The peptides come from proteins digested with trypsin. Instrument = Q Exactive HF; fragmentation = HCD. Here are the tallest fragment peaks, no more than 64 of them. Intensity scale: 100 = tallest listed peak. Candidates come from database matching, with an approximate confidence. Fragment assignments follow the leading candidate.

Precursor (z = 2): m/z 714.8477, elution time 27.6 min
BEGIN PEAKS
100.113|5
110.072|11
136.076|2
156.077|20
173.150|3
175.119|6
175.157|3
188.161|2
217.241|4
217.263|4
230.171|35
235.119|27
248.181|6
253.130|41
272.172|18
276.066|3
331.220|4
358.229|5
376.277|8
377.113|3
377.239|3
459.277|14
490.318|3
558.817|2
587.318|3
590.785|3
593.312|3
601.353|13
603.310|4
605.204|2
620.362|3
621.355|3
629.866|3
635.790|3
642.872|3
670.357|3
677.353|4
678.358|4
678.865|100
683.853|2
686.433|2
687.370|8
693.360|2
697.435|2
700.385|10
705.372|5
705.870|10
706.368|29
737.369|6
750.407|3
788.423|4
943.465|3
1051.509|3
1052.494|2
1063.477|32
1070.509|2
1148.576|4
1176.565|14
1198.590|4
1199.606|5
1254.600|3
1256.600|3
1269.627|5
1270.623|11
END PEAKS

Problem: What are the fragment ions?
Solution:
m/z 253.130: y2
m/z 230.171: whole tag
m/z 1063.477: b7
m/z 235.119: y2-H2O
m/z 156.077: y1
m/z 459.277: b2
m/z 1176.565: b8
m/z 110.072: H immonium
m/z 687.370: b4
m/z 331.220: b1
m/z 788.423: b5
m/z 377.113: TC[+57.0215]D internal
m/z 605.204: PMTC[+57.0215]D internal

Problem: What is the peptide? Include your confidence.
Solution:
  [+229.1629]-TQPMTC[+57.0215]DLPH [secure]

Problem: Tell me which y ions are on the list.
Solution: y1 and y2.